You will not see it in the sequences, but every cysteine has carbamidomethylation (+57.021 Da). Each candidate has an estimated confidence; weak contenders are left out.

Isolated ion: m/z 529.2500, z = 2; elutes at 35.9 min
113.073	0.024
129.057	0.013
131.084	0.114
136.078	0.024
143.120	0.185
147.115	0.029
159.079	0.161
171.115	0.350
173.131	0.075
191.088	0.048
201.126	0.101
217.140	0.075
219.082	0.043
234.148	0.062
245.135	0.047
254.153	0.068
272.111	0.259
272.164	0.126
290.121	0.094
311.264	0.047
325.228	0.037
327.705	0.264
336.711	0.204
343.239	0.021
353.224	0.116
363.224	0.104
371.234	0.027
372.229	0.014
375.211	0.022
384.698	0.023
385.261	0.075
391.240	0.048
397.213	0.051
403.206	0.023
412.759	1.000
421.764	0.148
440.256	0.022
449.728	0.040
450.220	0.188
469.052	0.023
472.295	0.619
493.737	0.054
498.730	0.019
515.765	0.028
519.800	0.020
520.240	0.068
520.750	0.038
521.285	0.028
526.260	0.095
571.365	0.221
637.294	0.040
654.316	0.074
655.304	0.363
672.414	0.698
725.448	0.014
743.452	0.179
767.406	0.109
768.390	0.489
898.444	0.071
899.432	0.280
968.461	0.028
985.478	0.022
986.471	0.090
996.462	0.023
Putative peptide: ASMLQ[Deamidated]EYSK
Estimated confidence: 0.99
Other contenders: none in contention
Modified residues: deamidation on Q5 | Elemental formula: C45H72N10O17S | Precursor mass error: +5.4 ppm | Intensity explained: 31% | Cleavages seen: 8 of 8 | Source protein: Zinc finger protein 281 (ZNF281, Q9Y2X9) | Protein positions: 662-670 | Protein's organism: Homo sapiens | Measured neutral mass: 1056.485 Da | Order taken from the database: none
Assignments:
a2: 131.084
imm. Y: 136.078
y1: 147.115
b2: 159.079
y2: 234.148
b3-H2O: 272.111
b3: 290.121
a4: 375.211
y6++: 384.698
y3: 397.213
b4: 403.206
y7++: 450.220
y8++: 493.737
y4: 526.260
y5-H2O: 637.294
y5: 655.304
y6: 768.390
y7: 899.432
y8-H2O: 968.461
y8: 986.471

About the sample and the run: Taxon: Homo sapiens. Enzyme used for proteolysis: trypsin. Fragmentation by HCD.